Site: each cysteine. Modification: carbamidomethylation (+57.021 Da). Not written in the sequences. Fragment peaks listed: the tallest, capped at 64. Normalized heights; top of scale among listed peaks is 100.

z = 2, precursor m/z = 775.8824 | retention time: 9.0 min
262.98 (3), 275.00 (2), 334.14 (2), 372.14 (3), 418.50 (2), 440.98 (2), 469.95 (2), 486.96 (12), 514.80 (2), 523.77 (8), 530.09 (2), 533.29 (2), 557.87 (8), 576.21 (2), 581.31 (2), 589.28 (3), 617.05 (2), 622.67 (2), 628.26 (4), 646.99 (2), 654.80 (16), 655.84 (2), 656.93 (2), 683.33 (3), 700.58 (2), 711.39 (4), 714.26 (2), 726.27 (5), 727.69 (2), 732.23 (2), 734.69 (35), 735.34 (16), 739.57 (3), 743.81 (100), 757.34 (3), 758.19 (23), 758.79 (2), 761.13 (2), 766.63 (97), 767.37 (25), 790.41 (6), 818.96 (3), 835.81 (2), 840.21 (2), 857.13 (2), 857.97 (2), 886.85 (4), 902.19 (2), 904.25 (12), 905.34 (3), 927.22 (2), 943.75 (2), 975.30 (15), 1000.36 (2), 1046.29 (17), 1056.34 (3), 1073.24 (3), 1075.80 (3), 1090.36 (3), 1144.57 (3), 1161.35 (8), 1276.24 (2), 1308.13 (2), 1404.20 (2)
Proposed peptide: EIM[+15.9949]DAANNSGASVKK
Confidence: 0.99
Other possibilities: none in contention
PTMs: oxidation on M3
Precursor mass error: +6.2 ppm
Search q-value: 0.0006
Organism: Trichococcus patagoniensis
Peak labels: 275.00 (y2+), 589.28 (y6+), 790.41 (y8+), 904.25 (y9+), 975.30 (y10+), 1046.29 (y11+), 523.77 (y11++), 1161.35 (y12+), 654.80 (y13++), 711.39 (y14++), 646.99 (b6+), 761.13 (b7+), 1090.36 (b11+), 1276.24 (b13+), 372.14 (b3-H2O+), 486.96 (b4-H2O+), 557.87 (b5-H2O+), 1073.24 (b11-NH3+), 766.63 (precursor-H2O++), 905.34 (y9+ 13C)

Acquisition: The origin of the sample is Trichococcus patagoniensis. Sample conditions: strain: DSM 18806T; material: cells; treatment: growth at 0 °C; extract: French press lysate, in-gel tryptic digest; fraction: gel slice d. The peptides come from proteins digested with trypsin. Recorded with CID fragmentation (instrument: LTQ Orbitrap). MS2 resolution: low (0.5 m/z tolerance).